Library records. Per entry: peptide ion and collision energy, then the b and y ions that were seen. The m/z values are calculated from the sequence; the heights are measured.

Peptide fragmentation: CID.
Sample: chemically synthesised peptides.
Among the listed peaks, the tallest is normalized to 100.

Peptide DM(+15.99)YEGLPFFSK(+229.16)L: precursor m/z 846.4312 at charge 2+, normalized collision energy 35
Mz 426.133 Int 2 = b3
Mz 489.360 Int 5 = y2
Mz 555.176 Int 3 = b4
Mz 576.392 Int 7 = y3
Mz 612.197 Int 3 = b5
Mz 633.868 Int 2 = y9^2
Mz 715.400 Int 21 = y10^2
Mz 723.460 Int 12 = y4
Mz 725.281 Int 39 = b6
Mz 780.884 Int 29 = b11^2
Mz 788.918 Int 3 = y11^2
Mz 822.334 Int 2 = b7
Mz 870.529 Int 2 = y5
Mz 967.581 Int 100 = y6
Mz 969.402 Int 5 = b8
Mz 1080.666 Int 3 = y7
Mz 1116.471 Int 4 = b9
Mz 1137.687 Int 13 = y8
Mz 1203.503 Int 3 = b10
Mz 1266.729 Int 3 = y9
Mz 1429.793 Int 2 = y10

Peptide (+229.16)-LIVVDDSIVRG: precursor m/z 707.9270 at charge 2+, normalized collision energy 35
Mz 232.140 Int 2 = y2
Mz 331.209 Int 2 = y3
Mz 343.254 Int 40 = b1
Mz 430.727 Int 2 = y8^2
Mz 444.293 Int 2 = y4
Mz 456.338 Int 37 = b2
Mz 531.325 Int 100 = y5
Mz 555.407 Int 29 = b3
Mz 646.352 Int 60 = y6
Mz 654.475 Int 14 = b4
Mz 670.411 Int 22 = b10^2
Mz 761.379 Int 9 = y7
Mz 769.502 Int 49 = b5
Mz 860.447 Int 13 = y8
Mz 884.529 Int 44 = b6
Mz 959.516 Int 15 = y9
Mz 971.561 Int 7 = b7
Mz 1072.600 Int 12 = y10
Mz 1084.645 Int 3 = b8
Mz 1183.714 Int 1 = b9

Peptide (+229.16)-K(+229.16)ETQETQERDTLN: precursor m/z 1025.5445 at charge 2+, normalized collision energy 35
Mz 587.428 Int 12 = b1
Mz 588.337 Int 4 = b6^2
Mz 618.321 Int 4 = y5
Mz 652.367 Int 3 = b7^2
Mz 716.471 Int 16 = b2
Mz 747.363 Int 2 = y6
Mz 794.938 Int 16 = b9^2
Mz 817.518 Int 4 = b3
Mz 852.452 Int 100 = b10^2
Mz 875.422 Int 2 = y7
Mz 902.976 Int 21 = b11^2
Mz 945.577 Int 17 = b4
Mz 959.518 Int 62 = b12^2
Mz 976.469 Int 14 = y8
Mz 1074.620 Int 13 = b5
Mz 1175.667 Int 4 = b6
Mz 1303.726 Int 4 = b7
Mz 1334.618 Int 6 = y11
Mz 1432.768 Int 13 = b8
Mz 1463.661 Int 2 = y12
Mz 1804.944 Int 2 = b11

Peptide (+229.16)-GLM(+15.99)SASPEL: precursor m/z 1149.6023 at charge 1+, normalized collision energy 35
Mz 400.276 Int 7 = b2
Mz 547.311 Int 6 = b3
Mz 634.343 Int 8 = b4
Mz 705.380 Int 30 = b5
Mz 792.412 Int 100 = b6
Mz 1018.508 Int 41 = b8

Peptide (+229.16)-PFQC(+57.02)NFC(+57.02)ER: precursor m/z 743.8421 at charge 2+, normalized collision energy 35
Mz 304.162 Int 2 = y2
Mz 327.223 Int 2 = b1
Mz 363.155 Int 1 = y5^2
Mz 464.192 Int 8 = y3
Mz 474.291 Int 32 = b2
Mz 580.734 Int 3 = y8^2
Mz 602.350 Int 46 = b3
Mz 611.261 Int 15 = y4
Mz 725.304 Int 100 = y5
Mz 762.381 Int 17 = b4
Mz 876.424 Int 36 = b5
Mz 885.334 Int 31 = y6
Mz 1013.393 Int 25 = y7
Mz 1023.492 Int 41 = b6
Mz 1160.461 Int 18 = y8
Mz 1183.523 Int 19 = b7
Mz 1312.565 Int 62 = b8